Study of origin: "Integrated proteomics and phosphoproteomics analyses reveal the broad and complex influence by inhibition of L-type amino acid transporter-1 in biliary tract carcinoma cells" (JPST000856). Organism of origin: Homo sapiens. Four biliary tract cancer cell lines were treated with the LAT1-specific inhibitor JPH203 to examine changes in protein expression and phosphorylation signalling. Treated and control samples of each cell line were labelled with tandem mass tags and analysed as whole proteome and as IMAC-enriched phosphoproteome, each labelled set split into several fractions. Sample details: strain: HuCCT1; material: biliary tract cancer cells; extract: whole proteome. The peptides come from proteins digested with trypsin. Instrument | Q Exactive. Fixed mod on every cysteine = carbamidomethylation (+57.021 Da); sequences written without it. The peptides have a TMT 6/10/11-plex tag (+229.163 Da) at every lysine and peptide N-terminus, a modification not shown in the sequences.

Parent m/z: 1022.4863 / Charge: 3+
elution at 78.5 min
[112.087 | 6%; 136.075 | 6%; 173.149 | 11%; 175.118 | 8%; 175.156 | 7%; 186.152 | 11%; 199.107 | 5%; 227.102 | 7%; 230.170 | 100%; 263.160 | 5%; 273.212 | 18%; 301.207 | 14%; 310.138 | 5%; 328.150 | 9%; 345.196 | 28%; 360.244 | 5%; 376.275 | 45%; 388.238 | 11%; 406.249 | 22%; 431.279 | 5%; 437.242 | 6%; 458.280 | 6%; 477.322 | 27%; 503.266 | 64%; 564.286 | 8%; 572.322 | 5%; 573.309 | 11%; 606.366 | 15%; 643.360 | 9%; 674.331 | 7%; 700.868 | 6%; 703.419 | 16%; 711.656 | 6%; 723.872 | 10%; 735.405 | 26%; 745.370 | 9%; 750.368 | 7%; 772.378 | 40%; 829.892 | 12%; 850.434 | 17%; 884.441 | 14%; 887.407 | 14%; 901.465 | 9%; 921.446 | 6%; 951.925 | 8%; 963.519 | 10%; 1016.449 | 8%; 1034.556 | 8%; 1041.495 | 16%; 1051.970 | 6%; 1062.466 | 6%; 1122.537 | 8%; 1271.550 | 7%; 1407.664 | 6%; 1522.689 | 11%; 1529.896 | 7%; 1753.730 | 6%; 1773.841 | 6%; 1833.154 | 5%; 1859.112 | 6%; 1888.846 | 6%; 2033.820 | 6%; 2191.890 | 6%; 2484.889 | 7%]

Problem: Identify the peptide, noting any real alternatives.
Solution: ASN[Deamidated]GNARPETVTN[Deamidated]DDEEALDEETK (firm)

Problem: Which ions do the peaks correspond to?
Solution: 112.087: Imm-R-NH3, 199.107: PE-CO internal, 227.102: PE internal, 230.170: cleaved tag, 273.212: a1, 301.207: b1, 310.138: PET-H2O internal, 328.150: PET internal, 360.244: a2, 376.275: y1, 388.238: b2, 477.322: y2, 503.266: b3, 564.286: b9²⁺, 606.366: y3, 674.331: b5, 735.405: y4, 745.370: b6, 772.378: b13²⁺, 829.892: b14²⁺, 850.434: y5, 884.441: b7-NH3, 887.407: b15²⁺, 901.465: b7, 951.925: b16²⁺, 963.519: y6, 1016.449: b17²⁺, 1034.556: y7, 1051.970: b18²⁺, 1407.664: y10, 1522.689: y11

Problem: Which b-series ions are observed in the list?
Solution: b1, b2, b3, b5, b6, b7, b9, b13, b14, b15, b16, b17 and b18.

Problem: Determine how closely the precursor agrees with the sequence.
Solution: The calculated m/z is 1022.4860, so the error is +0.3 ppm.

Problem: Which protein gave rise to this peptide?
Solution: RNA-binding protein 25 (RBM25, P49756), residues 178 to 201.